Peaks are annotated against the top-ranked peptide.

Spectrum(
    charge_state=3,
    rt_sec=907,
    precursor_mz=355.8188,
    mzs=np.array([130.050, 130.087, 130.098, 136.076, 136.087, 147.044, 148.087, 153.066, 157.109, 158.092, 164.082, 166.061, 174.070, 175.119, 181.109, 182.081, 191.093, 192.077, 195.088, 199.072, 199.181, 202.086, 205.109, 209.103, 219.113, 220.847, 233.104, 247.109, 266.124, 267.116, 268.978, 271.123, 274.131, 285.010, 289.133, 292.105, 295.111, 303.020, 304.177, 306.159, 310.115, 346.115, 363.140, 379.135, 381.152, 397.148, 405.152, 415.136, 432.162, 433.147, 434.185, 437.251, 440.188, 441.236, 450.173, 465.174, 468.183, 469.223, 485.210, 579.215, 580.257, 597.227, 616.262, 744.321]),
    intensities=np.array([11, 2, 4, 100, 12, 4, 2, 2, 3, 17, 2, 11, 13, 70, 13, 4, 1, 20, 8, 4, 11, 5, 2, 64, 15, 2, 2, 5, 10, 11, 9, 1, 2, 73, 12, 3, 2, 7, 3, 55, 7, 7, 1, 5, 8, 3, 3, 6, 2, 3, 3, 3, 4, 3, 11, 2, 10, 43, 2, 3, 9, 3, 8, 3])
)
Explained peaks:
175.119 y(1) +R
306.159 y(2) +M
469.223 y(3) +Y
209.103 b(2) +AH
266.124 b(3) +G
381.152 b(4) +D
468.183 b(5) +S
597.227 b(6) +E
157.109 y(1)-H2O
158.092 y(1)-NH3
289.133 y(2)-NH3
580.257 y(4)-H2O
191.093 b(2)-H2O
363.140 b(4)-H2O
450.173 b(5)-H2O
579.215 b(6)-H2O
181.109 a(2)
440.188 a(5)
195.088 int HG
267.116 int YM-CO
295.111 int YM
310.115 int HGD
397.148 int HGDS
136.076 immonium Y
Candidates: {"AHGDSEYMR": "near certain"}
Modifications: none | Formula: C43H64N14O16S | Monoisotopic mass: 1064.4345 Da | Mass error: +0.0 ppm | Matched intensity: 62% | Stretches of unproven order: A1-H2

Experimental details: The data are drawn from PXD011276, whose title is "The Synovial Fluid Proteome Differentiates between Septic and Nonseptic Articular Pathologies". The sample originates from Equus caballus. Sample details: material: synovial fluid; health: healthy; collection: post mortem, abattoir; extract: ProteoMiner low-abundance protein enrichment, on-bead tryptic digest. Peptides were generated by digestion with trypsin. Which instrument? Q Exactive.